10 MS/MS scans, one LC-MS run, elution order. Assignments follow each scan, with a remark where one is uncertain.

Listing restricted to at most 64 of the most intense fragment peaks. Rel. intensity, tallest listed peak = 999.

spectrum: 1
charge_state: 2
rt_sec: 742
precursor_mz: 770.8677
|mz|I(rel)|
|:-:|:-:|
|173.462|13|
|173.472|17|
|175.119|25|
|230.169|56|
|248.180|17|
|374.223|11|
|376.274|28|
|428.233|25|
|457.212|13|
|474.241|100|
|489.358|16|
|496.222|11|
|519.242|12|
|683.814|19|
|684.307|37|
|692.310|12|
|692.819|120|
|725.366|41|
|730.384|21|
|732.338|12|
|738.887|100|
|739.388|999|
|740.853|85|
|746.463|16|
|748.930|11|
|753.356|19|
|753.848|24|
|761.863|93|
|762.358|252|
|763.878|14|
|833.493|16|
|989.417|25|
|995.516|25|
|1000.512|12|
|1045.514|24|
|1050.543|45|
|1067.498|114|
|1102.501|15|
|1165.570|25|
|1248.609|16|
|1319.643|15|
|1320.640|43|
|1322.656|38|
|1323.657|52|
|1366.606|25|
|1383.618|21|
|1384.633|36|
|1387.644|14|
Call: (+229.16)-C(+57.02)EIIANDQGNR with a sodium ion in place of a proton (+21.982 Da) (unlocalised)
P(correct): 35%
Neutral mass: 1539.721 Da
Fragment matches:
y1 175.119
y4 474.241
b2 519.242
b7 1067.498
y4-NH3 457.212
prec-H2O++ 761.863
prec-NH3++ 762.358
intact tag 230.169

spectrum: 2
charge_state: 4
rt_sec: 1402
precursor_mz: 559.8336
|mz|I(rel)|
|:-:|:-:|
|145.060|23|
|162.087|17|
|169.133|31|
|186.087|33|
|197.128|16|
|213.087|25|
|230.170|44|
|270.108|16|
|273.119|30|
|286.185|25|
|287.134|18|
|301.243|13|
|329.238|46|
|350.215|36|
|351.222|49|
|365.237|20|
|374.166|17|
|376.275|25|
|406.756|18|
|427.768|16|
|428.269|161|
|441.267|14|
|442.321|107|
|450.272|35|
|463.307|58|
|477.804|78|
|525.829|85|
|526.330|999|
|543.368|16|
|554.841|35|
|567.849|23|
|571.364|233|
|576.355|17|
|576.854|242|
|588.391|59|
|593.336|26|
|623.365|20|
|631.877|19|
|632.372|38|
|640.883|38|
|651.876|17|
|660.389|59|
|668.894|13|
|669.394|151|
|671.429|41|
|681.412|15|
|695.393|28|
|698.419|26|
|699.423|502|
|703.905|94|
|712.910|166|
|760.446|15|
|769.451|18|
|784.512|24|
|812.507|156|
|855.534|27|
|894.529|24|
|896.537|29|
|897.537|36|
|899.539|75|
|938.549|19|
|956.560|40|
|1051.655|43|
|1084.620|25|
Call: (+229.16)-VLEQLSGQTPVYSK(+229.16)AR isolated at M+2
P(correct): 90%
Matched intensity: 32%
Bonds covered: 8 of 15
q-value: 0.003
Neutral mass: 2235.305 Da (M+2 peak)
Fragment matches:
b1 329.238
b2 442.321
b3 571.364
b4 699.423
b5 812.507
b6 899.539
b7 956.560
b8 1084.620
b4-H2O 681.412
b7-H2O 938.549
a1 301.243
a3 543.368
a4 671.429
a5 784.512
SGQ internal 273.119
GQT internal 287.134
SGQT internal 374.166
intact tag 230.170

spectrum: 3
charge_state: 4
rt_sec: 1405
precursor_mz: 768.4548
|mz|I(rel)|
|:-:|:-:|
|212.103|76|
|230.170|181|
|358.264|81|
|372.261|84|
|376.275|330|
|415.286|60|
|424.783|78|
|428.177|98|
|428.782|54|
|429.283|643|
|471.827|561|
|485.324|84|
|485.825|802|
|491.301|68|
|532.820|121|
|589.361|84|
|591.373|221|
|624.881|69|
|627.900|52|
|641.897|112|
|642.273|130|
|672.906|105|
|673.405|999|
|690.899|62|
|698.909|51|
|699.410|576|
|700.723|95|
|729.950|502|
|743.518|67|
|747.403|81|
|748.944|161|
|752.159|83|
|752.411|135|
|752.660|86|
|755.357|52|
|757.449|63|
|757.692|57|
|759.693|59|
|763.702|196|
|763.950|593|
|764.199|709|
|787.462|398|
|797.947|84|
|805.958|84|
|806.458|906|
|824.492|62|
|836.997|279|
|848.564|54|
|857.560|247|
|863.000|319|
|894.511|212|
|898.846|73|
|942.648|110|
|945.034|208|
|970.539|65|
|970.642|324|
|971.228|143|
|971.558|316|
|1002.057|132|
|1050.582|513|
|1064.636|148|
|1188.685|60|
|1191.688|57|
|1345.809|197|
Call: (+229.16)-K(+229.16)GVNLPNTDVDLPALSEK(+229.16)DK(+229.16) isolated at M+1
P(correct): 99%
Matched intensity: 83%
Bonds covered: 16 of 19
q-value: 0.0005
Neutral mass: 3069.790 Da (M+1 peak)
Fragment matches:
y1 376.275
y2 491.301
y3 848.564
y3++ 424.783
y5 1064.636
y5++ 532.820
y6++ 589.361
y7++ 624.881
y8 1345.809
y8++ 673.405
y9++ 729.950
y10++ 787.462
y11++ 836.997
y12++ 894.511
y13++ 945.034
y14++ 1002.057
y15++ 1050.582
y15+++ 700.723
b3 743.518
b3++ 372.261
b4 857.560
b4++ 429.283
b5 970.642
b5++ 485.825
b7++ 591.373
b8++ 641.897
b9++ 699.410
b10++ 748.944
b11++ 806.458
b12++ 863.000
b19+++ 898.846
y1-H2O 358.264
b9-NH3++ 690.899
b11-NH3++ 797.947
a5 942.648
prec-H2O++++ 763.702
prec-NH3++++ 763.950
PN internal 212.103
PNTD internal 428.177
PNTDVD internal 642.273
intact tag 230.170
prec-NH3++++ M+1 764.199

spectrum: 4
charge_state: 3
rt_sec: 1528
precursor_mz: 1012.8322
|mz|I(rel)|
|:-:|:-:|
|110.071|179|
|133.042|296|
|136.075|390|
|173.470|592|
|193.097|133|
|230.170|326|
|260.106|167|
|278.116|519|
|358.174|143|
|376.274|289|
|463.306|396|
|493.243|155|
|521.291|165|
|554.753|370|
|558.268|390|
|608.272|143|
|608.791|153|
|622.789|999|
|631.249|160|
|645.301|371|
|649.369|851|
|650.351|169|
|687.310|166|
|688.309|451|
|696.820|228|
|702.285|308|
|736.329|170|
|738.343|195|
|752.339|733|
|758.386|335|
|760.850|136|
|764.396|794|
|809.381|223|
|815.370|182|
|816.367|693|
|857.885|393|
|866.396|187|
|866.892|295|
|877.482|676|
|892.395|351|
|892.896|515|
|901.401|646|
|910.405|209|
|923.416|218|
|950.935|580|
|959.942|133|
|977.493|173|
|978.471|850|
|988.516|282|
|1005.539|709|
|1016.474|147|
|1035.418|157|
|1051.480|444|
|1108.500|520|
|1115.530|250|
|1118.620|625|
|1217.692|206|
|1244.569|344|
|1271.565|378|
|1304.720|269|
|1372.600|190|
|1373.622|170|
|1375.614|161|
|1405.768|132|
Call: no confident match
Neutral mass: 3035.475 Da

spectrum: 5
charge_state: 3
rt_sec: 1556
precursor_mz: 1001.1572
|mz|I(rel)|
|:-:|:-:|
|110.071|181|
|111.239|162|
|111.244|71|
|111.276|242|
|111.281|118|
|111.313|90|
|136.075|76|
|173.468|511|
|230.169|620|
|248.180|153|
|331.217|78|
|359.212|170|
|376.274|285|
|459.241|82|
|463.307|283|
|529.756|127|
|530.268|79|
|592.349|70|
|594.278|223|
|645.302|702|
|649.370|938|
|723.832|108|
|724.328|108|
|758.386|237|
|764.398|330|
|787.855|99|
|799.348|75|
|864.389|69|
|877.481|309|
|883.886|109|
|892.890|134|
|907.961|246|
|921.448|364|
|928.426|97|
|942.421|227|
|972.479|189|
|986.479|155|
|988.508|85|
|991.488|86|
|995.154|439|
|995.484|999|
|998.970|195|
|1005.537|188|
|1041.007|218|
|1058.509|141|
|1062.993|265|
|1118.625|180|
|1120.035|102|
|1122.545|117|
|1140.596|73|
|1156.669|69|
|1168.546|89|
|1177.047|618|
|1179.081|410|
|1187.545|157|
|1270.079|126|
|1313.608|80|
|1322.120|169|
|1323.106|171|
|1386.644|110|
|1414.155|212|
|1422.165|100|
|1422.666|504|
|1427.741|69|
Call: unassigned
Neutral mass: 3000.450 Da

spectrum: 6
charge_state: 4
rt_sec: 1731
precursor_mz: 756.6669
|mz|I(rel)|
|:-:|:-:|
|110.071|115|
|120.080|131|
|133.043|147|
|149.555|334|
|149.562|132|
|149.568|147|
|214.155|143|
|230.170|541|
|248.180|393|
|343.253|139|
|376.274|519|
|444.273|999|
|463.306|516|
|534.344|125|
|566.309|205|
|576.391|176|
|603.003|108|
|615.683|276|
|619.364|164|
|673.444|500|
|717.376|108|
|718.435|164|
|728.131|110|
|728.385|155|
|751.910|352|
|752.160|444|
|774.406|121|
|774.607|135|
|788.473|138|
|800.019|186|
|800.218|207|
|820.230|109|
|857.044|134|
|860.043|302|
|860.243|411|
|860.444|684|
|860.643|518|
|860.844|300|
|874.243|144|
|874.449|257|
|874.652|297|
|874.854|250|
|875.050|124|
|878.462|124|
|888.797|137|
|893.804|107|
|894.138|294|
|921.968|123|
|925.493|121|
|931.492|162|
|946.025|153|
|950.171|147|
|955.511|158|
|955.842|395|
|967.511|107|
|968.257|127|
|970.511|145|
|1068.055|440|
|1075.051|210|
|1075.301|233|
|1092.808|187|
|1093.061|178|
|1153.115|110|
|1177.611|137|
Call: (+229.16)-IFEVC(+57.02)LADLQK(+229.16)DEDHAFRK(+229.16) isolated at M+2
P(correct): 85%
Matched intensity: 40%
Bonds covered: 8 of 18
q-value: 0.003
Neutral mass: 3022.638 Da (M+2 peak)
Fragment matches:
y1 376.274
y5++ 444.273
y7++ 566.309
y11+++ 615.683
y18+++ 893.804
b1 343.253
b3 619.364
b4 718.435
b5 878.462
b8 1177.611
b12++ 946.025
b14++ 1068.055
b5-H2O 860.444
prec-NH3++++ 751.910
Imm-H 110.071
Imm-F 120.080
Imm-C(cam) 133.043
intact tag 230.170
prec-NH3++++ M+1 752.160
y18+++ M+1 894.138

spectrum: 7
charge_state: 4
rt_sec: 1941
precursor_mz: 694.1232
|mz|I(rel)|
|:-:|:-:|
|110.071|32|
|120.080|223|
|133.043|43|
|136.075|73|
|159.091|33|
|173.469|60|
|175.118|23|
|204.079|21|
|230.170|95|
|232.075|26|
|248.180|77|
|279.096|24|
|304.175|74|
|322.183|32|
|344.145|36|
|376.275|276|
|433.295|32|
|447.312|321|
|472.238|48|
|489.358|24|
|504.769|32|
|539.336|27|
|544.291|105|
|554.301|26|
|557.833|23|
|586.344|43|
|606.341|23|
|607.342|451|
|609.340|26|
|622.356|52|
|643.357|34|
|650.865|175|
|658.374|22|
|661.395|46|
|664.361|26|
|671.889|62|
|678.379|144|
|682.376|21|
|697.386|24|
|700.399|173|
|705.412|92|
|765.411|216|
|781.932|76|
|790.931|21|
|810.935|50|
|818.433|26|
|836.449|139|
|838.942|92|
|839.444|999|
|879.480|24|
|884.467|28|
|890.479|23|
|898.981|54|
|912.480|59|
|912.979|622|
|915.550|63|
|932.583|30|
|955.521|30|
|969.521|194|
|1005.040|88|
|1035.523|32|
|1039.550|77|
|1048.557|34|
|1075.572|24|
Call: (+229.16)-ANEVNK(+229.16)E(+57.02)VYDFLASAC(+57.02)AK(+229.16)
P(correct): 65%
Alternative assignments: (+229.16)-ANEVNK(+229.16)EVYD(+57.02)FLASAC(+57.02)AK(+229.16) (confidence 5%)
The doubt is over which residue is modified.
Neutral mass: 2772.464 Da
Fragment matches under the best match:
y1 376.275
y2 447.312
y3 607.342
y3++ 304.175
y4 678.379
y5 765.411
y6 836.449
b3 544.291
b4 643.357
b6++ 557.833
b7++ 650.865
b8++ 700.399
b9++ 781.932
b10++ 839.444
b11++ 912.979
b12++ 969.521
b13++ 1005.040
b14++ 1048.557
y6-H2O 818.433
b14-H2O++ 1039.550
AC(+57.02)-CO internal 204.079
AC(+57.02) internal 232.075
YD internal 279.096
NK(+229.16)E(+57.02) internal 658.374
Imm-F 120.080
Imm-C(cam) 133.043
Imm-Y 136.075
intact tag 230.170

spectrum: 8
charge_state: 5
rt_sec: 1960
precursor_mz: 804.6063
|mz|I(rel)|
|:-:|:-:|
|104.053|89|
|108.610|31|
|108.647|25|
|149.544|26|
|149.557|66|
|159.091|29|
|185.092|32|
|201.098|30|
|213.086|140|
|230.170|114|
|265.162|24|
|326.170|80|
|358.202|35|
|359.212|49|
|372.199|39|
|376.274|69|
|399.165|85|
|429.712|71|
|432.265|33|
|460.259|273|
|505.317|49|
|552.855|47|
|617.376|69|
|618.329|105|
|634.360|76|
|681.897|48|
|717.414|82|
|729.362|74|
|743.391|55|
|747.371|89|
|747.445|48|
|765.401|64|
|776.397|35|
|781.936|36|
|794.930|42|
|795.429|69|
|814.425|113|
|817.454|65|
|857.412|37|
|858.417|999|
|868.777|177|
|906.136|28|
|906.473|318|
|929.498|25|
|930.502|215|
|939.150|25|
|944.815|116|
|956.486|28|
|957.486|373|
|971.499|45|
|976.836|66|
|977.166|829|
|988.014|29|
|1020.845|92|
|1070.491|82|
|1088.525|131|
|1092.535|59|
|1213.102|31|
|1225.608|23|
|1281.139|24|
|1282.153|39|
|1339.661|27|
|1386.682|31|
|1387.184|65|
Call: (+229.16)-ETPWDVMPDLYFYRDPEAEAEEK(+229.16)IEEK(+229.16) isolated at M+2
P(correct): 99%
Matched intensity: 78%
Bonds covered: 23 of 26
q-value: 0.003
Neutral mass: 4017.995 Da (M+2 peak)
Fragment matches:
y1 376.274
y2 505.317
y3 634.360
y4 747.445
y5++ 552.855
y6++ 617.376
y7++ 681.897
y8++ 717.414
y9++ 781.936
y10++ 817.454
y12++ 930.502
y13++ 988.014
y15+++ 765.401
y16+++ 814.425
y17+++ 868.777
y18+++ 906.473
y19+++ 944.815
y20+++ 977.166
y21+++ 1020.845
b1 359.212
b2 460.259
b4 743.391
b5 858.417
b6 957.486
b7 1088.525
a2 432.265
PD-CO internal 185.092
PD internal 213.086
PDL internal 326.170
PWD internal 399.165
Imm-M 104.053
Imm-W 159.091
intact tag 230.170

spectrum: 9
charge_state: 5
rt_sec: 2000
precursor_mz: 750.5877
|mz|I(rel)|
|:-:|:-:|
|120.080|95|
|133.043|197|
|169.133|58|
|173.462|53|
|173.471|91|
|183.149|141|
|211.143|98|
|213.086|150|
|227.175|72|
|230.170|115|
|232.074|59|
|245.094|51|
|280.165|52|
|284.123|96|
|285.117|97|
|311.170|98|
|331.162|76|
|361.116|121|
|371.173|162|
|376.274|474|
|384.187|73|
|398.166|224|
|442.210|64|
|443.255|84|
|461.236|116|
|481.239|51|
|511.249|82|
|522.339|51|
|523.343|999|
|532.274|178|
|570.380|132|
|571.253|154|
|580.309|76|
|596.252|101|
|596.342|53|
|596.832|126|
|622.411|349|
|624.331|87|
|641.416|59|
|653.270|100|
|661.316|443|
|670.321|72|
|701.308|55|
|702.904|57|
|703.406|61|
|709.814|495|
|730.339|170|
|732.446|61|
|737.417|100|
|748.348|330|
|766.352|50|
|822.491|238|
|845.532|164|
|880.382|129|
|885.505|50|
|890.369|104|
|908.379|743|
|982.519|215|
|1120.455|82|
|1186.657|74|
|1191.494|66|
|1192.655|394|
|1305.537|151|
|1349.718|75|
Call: (+229.16)-AC(+57.02)AESC(+57.02)PDANILIISNPVNSTVPIC(+57.02)AEVFK(+229.16) isolated at M+1
P(correct): 85%
Matched intensity: 75%
Bonds covered: 14 of 29
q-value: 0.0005
Neutral mass: 3747.902 Da (M+1 peak)
Fragment matches:
y1 376.274
y2 523.343
y3 622.411
y5 822.491
y6 982.519
y8 1192.655
y8++ 596.832
b2 461.236
b3 532.274
b4 661.316
b5 748.348
b6 908.379
b8 1120.455
b9 1191.494
b10 1305.537
b5-H2O 730.339
b6-H2O 890.369
a6 880.382
PI-CO internal 183.149
PI internal 211.143
PD internal 213.086
IL internal 227.175
C(+57.02)A internal 232.074
PDA internal 284.123
NPV internal 311.170
C(+57.02)AE internal 361.116
PIC(+57.02) internal 371.173
PDAN internal 398.166
PIC(+57.02)A internal 442.210
PDANI internal 511.249
PIC(+57.02)AE internal 571.253
PDANIL internal 624.331
PIC(+57.02)AEV internal 670.321
Imm-F 120.080
Imm-C(cam) 133.043
intact tag 230.170

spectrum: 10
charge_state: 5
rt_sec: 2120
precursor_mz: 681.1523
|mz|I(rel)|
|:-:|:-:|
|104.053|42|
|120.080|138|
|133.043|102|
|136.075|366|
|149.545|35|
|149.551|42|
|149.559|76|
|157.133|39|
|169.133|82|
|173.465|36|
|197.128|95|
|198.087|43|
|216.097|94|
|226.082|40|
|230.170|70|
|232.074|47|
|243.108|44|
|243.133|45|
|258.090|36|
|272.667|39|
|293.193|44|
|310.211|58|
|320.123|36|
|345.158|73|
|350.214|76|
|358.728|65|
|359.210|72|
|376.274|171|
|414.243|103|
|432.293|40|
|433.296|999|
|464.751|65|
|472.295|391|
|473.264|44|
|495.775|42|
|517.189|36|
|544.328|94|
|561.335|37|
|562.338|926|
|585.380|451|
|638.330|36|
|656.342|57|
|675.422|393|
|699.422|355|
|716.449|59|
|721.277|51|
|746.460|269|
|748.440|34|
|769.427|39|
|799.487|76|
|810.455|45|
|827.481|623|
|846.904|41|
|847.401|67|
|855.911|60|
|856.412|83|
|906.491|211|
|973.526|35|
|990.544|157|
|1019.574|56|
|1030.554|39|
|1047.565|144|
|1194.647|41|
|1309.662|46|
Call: (+229.16)-ELLNQYGFDGENTPVIM(+15.99)GSALC(+57.02)ALEGK(+229.16) isolated at M+1
P(correct): 90%
Matched intensity: 82%
Bonds covered: 15 of 26
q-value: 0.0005
Neutral mass: 3400.725 Da (M+1 peak)
Fragment matches:
y1 376.274
y2 433.296
y3 562.338
y4 675.422
y5 746.460
y6 906.491
y7 1019.574
b1 359.210
b2 472.295
b3 585.380
b4 699.422
b5 827.481
b6 990.544
b7 1047.565
b9 1309.662
y3-H2O 544.328
y3-H2O++ 272.667
b5-NH3 810.455
a5 799.487
PV-CO internal 169.133
PV internal 197.128
NT-H2O internal 198.087
NT internal 216.097
C(+57.02)A internal 232.074
NQ internal 243.108
LE internal 243.133
PVI internal 310.211
GFD internal 320.123
ALC(+57.02) internal 345.158
Imm-M 104.053
Imm-F 120.080
Imm-C(cam) 133.043
Imm-Y 136.075
intact tag 230.170

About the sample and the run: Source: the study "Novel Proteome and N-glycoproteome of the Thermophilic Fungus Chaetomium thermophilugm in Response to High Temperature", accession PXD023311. The sample derives from Thermochaetoides thermophila. Conditions of this sample: strain: CGMCC 3.17990; material: mycelium; medium: CCM medium; time: 3 days growth; temperature: 30, 50 and 55 °C mixed in one TMT set; fraction: 7. The digesting enzyme was trypsin. Setup: Q Exactive Plus, HCD.